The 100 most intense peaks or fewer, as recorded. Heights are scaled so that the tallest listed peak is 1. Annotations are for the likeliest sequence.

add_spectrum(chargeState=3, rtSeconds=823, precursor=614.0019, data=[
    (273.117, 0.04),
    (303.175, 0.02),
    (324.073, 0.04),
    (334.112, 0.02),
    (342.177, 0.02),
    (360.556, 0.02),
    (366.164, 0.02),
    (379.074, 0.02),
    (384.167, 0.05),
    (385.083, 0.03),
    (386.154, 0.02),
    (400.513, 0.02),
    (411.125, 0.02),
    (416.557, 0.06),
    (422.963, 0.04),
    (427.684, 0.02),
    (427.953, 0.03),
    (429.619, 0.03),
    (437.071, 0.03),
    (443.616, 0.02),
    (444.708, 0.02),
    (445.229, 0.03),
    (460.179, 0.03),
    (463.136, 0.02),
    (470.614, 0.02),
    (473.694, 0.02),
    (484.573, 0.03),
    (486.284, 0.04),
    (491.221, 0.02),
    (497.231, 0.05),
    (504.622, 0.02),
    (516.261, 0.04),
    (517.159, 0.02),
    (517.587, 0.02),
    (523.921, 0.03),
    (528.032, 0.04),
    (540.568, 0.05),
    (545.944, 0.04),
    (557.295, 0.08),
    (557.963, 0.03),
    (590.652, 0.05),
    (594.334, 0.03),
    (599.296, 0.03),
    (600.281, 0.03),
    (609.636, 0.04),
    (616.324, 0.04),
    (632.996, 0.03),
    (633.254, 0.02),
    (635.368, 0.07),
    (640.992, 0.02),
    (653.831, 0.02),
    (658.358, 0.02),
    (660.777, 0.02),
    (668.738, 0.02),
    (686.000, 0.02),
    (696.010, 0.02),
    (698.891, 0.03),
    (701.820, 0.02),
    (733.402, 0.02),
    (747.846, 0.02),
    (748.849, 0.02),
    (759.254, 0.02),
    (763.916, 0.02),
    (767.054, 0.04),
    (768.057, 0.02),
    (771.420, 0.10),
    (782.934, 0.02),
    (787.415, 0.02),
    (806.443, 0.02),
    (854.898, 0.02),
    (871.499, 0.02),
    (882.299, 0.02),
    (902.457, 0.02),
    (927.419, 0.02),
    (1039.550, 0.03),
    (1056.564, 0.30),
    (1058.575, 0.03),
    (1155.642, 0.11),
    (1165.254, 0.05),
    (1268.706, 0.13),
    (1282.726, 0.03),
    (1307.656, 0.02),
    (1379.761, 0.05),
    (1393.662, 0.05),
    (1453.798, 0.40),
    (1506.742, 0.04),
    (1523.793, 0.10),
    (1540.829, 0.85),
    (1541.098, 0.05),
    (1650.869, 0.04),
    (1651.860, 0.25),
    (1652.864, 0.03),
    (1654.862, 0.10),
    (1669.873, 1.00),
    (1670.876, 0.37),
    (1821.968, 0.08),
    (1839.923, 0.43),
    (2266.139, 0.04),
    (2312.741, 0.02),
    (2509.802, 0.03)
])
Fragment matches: 733.40 [y6] | 1056.56 [y9] | 1155.64 [y10] | 1268.71 [y11] | 698.89 [y12(2+)] | 1453.80 [y13] | 1540.83 [y14] | 1669.87 [y15] | 557.30 [y15(3+)] | 1379.76 [y12-17] | 1523.79 [y14-17] | 1651.86 [y15-18] | 273.12 [internal SGQ] | 1652.86 [y15-18+i] | 1670.88 [y15+i]
Call: AVESGQLVSVHEKESIK [95%]
Formula: C79H134N22O28
Mass error: +5.5 ppm
Cleavages seen: 8 of 16
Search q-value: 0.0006
From protein: rRNA-processing protein UTP23 homolog (UTP23, Q9BRU9)
Protein positions: 160-176
Taxon: Homo sapiens
Residues the ladder does not order: A1-V2, S9-H11, E12-K17

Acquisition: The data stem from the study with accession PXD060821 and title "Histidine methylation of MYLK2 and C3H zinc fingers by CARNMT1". Species listed for the study: Caenorhabditis elegans and Homo sapiens. Sample details: strain: Flp-In T-REx 293 (HEK293-derived). Digestion was done with trypsin. MS/MS acquired on timsTOF Pro.